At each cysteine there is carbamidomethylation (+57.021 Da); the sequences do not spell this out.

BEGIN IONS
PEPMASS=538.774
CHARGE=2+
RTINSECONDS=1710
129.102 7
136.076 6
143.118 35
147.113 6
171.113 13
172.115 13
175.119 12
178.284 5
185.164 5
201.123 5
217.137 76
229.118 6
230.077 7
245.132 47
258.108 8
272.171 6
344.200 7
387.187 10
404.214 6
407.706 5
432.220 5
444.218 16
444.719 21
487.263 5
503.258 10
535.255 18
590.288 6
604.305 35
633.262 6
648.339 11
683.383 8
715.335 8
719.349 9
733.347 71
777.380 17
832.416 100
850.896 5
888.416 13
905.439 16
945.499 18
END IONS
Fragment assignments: y1 (175.12) | y3 (432.22) | y4 (503.26) | y5 (604.31) | y6 (733.35) | y7 (832.42) | y8 (945.50) | b2 (245.13) | b3 (344.20) | y6-H2O (715.34) | y7-H2O(2+) (407.71) | a2 (217.14) | int VE-CO (201.12) | int VE (229.12) | int QE (258.11)
Best match: MLVETAQER
ID confidence: confident
Modifications: none
Chemical formula: C44H77N13O16S
Calculated mass: 1075.5332 Da
Share of listed intensity explained: 60%
Backbone bonds with an ion: 7 of 8
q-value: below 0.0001
Observed mass: 1075.533 Da

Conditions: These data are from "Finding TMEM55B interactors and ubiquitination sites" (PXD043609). Sample source (organism): Homo sapiens. The study asks how the lysosomal protein TMEM55B coordinates cellular responses to oxidative stress. GFP-tagged TMEM55B (wild type or the PPXY-motif mutant P66A) was immunoprecipitated from U2OS cells treated with or without sodium arsenite, and the interactors and ubiquitination sites of TMEM55B were identified by mass spectrometry. The digesting enzyme was trypsin. Instrument: Orbitrap Fusion Lumos, HCD.